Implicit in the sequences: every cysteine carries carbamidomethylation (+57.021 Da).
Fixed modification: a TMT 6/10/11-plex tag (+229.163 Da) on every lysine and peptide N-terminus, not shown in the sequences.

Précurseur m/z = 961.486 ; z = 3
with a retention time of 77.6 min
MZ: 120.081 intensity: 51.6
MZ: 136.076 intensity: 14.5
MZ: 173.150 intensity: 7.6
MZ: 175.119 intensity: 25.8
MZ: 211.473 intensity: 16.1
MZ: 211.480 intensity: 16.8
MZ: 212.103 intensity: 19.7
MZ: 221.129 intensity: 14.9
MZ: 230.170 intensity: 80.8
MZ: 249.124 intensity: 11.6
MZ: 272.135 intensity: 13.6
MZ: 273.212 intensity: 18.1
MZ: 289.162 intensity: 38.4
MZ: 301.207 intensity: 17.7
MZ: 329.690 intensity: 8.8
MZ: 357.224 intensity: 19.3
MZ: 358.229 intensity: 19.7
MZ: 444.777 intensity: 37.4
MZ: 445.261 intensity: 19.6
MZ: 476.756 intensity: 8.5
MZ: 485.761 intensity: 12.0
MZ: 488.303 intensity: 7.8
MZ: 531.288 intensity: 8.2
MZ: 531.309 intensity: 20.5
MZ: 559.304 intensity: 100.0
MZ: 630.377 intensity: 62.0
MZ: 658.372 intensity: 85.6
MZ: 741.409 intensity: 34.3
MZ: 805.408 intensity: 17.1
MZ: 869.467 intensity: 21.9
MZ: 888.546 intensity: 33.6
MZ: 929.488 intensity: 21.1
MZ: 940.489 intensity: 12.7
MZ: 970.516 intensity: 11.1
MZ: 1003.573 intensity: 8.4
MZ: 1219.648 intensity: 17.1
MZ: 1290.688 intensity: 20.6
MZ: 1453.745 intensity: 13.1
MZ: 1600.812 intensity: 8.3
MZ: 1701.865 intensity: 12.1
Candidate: AGSNVM[+15.9949]QTFTFYASEDKLENR, near certain, 99%
Modifications: oxidation on M6 | Molecular formula: C120[13C]8H198N30[15N]2O41S | Calculated mass: 2881.4322 Da | Matched intensity: 85% | Cleavages seen: 16 of 20 | Precursor neutral mass: 2881.436 Da | Order not fixed by the main ion series: Q7-F9, S14-E15, L18-E19
Labelled peaks:
175.119  y(1)
289.162  y(2)
531.288  y(4)
888.546  y(5)
444.777  y(5)^2+
1003.573  y(6)
1219.648  y(8)
1290.688  y(9)
1453.745  y(10)
1600.812  y(11)
1701.865  y(12)
301.207  b(1)
358.229  b(2)
445.261  b(3)
559.304  b(4)
658.372  b(5)
805.408  b(6)
272.135  y(2)-NH3
741.409  b(6)-CH4SO
869.467  b(7)-CH4SO
970.516  b(8)-CH4SO
273.212  a(1)
531.309  a(4)
630.377  a(5)
221.129  internal TF-CO
249.124  internal TF
120.081  immonium F
136.076  immonium Y
230.170  whole tag

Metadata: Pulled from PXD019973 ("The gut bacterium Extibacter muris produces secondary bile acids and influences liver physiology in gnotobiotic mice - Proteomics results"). The sample derives from Mus musculus. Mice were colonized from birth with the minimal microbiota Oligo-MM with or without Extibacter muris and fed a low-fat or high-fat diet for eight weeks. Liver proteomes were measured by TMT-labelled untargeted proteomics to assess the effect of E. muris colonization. Sample details: material: liver. Enzyme: trypsin. MS instrument: Q Exactive HF.